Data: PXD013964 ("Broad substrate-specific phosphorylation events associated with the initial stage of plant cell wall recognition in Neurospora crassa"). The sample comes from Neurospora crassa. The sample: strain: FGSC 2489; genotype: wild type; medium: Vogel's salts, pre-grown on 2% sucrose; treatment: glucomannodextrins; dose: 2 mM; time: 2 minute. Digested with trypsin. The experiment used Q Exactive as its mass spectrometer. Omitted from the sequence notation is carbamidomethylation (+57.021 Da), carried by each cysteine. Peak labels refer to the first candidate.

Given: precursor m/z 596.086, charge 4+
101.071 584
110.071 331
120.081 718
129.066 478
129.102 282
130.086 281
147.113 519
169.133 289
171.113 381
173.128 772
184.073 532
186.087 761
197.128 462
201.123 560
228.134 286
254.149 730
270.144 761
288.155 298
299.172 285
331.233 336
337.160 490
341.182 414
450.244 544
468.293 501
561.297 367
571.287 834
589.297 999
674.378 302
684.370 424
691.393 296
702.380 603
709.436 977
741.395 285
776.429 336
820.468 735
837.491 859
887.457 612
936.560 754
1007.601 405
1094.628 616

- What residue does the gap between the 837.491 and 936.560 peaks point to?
  Here the gap is 99.069, a match for valine (V) with its residue mass of 99.068.

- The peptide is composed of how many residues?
  24 residues.

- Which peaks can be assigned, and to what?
  147.11 = y1 | 331.23 = y3 | 468.29 = y4 | 709.44 = y7 | 837.49 = y8 | 936.56 = y9 | 1007.60 = y10 | 1094.63 = y11 | 691.39 = y14^2+ | 589.30 = b6 | 702.38 = b7 | 887.46 = b9 | 129.10 = y1-H2O | 130.09 = y1-NH3 | 820.47 = y8-NH3 | 571.29 = b6-H2O | 684.37 = b7-H2O | 741.40 = b8-H2O | 171.11 = a2 | 129.07 = GA internal | 169.13 = PV-CO internal | 173.13 = LS-CO internal | 186.09 = GQ internal | 197.13 = PV internal | 201.12 = LS internal | 228.13 = VQ internal | 254.15 = PVG internal | 270.14 = LSS-H2O internal | 288.16 = LSS internal | 299.17 = LGQ internal | 337.16 = GAHA internal | 341.18 = PVGS internal | 101.07 = Q immonium | 110.07 = H immonium | 120.08 = F immonium

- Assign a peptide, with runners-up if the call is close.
  TPVGSFLGQLSSLSAVQLGAHAIK
Certainty: 0.98

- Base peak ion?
  It is b6 at m/z 589.297: the first 6 residues (TPVGSF), charge 1+.

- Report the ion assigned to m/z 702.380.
  The ion observed at m/z 702.380 is b7. It represents the first 7 residues (TPVGSFL), charge 1+.

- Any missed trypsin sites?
  No site was missed.